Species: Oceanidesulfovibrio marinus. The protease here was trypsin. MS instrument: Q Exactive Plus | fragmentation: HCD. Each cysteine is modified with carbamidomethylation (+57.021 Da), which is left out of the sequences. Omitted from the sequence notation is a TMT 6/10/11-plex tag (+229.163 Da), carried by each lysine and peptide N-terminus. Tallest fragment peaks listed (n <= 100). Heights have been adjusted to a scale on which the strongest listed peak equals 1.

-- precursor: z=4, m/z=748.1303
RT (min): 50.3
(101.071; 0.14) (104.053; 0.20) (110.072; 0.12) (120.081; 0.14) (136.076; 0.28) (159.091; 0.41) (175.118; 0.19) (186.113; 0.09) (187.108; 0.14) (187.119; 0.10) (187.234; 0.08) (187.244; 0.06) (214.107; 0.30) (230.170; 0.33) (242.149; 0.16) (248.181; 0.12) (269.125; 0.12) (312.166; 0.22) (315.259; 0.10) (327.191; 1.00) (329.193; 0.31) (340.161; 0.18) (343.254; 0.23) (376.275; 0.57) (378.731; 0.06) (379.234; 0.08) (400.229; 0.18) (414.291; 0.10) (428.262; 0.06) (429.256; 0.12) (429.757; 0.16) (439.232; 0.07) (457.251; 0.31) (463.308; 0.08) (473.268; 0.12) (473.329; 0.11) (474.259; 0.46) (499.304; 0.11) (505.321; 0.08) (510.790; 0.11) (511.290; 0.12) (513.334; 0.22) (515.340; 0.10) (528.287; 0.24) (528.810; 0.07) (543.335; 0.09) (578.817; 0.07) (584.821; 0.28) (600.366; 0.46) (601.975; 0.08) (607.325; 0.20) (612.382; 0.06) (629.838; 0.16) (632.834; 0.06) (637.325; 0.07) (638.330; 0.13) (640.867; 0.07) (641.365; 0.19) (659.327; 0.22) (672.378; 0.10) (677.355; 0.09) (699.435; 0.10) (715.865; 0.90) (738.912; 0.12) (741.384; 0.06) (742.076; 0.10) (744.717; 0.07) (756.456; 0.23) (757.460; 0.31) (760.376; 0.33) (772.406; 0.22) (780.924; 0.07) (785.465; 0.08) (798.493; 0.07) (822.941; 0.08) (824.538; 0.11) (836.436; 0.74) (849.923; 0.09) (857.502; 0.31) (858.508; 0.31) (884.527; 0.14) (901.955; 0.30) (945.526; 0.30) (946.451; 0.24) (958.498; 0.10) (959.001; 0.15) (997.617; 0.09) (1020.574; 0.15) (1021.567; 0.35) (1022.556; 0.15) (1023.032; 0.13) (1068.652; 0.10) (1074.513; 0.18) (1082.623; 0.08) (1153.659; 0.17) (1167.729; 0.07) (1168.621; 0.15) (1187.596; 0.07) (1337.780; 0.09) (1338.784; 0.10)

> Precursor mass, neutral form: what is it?
2988.492 Da; that is (m/z − 1.00728) times 4.

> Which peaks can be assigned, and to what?
  175.118 y_1 +R
  400.229 y_4 +PGA
  457.251 y_5 +G
  528.287 y_6 +A
  659.327 y_7 +M
  760.376 y_8 +T
  946.451 y_9 +W
  1074.513 y_10 +Q
  1187.596 y_11 +L
  528.810 b_8++
  629.838 b_10++ +SD
  715.865 b_12++ +GD
  772.406 b_13++ +L
  836.436 b_14++ +Q
  901.955 b_15++ +M
  958.498 b_16++ +L
  101.071 Q immonium
  104.053 M immonium
  120.081 F immonium
  159.091 W immonium
  230.170 cleaved tag
  959.001 b_16++ isotope

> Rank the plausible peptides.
{"RPIAAFGNSDGDLQMLQWTMAGPGAR": "confident"}
Apparently also in the isolation window: LAEELVLAVPGR, charge 2, m/z 748.46; its peaks: y_3 329.193, b_2 414.291, y_4 428.262, b_3 543.335, y_6 612.382, b_4 672.378, y_8 824.538, b_6 884.527, b_7 997.617, b_8 1068.652, y_10 1082.623, y_11 1153.659